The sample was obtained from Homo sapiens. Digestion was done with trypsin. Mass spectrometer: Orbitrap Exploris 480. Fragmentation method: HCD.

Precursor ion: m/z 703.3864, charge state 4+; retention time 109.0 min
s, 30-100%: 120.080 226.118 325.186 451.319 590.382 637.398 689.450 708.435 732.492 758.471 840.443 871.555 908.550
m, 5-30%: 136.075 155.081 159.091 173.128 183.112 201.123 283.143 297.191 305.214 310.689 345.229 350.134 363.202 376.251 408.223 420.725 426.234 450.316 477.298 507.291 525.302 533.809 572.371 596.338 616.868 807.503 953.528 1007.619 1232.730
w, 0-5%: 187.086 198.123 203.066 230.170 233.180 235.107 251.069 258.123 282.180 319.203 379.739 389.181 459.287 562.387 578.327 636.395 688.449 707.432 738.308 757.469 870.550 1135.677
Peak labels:
y1 +K[TMTpro] 451.319
y2 +W 637.398
y2++ 319.203
y3 +A 708.435
y4 +V 807.503
y5 +T 908.550
y6 +V 1007.619
y8 +GA 1135.677
y9 +P 1232.730
y9++ 616.868
b1 +[TMTpro]-A 376.251
b2 +T 477.298
b3 +L 590.382
b4 +V 689.450
b5 +C[Trioxidation] 840.443
b6 +L 953.528
y2-NH3++ 310.689
b2-H2O 459.287
b3-H2O 572.371
a3 562.387
internal PG 155.081
internal IS-CO 173.128
internal IS-H2O 183.112
internal IS 201.123
internal SD 203.066
internal PGA 226.118
internal VC[Trioxidation] 251.069
internal AW 258.123
internal PGAV 325.186
internal SDF 350.134
internal YPGA 389.181
internal PGAVT 426.234
internal PGAVTV 525.302
imm(F) 120.080
imm(Y) 136.075
imm(W) 159.091
tag ion 305.214
Putative peptide: [TMTpro]-ATLVC[Trioxidation]LISDFYPGAVTVAWK[TMTpro] (fairly high)
PTMs: a TMTpro tag on the N-terminus, trioxidation on C5 and a TMTpro tag on K20
Formula: C118[13C]14H206N24[15N]4O36S
Calculated mass: 2809.5221 Da
Precursor mass error: -2.0 ppm
Matched intensity: 69%
Neutral mass: 2809.516 Da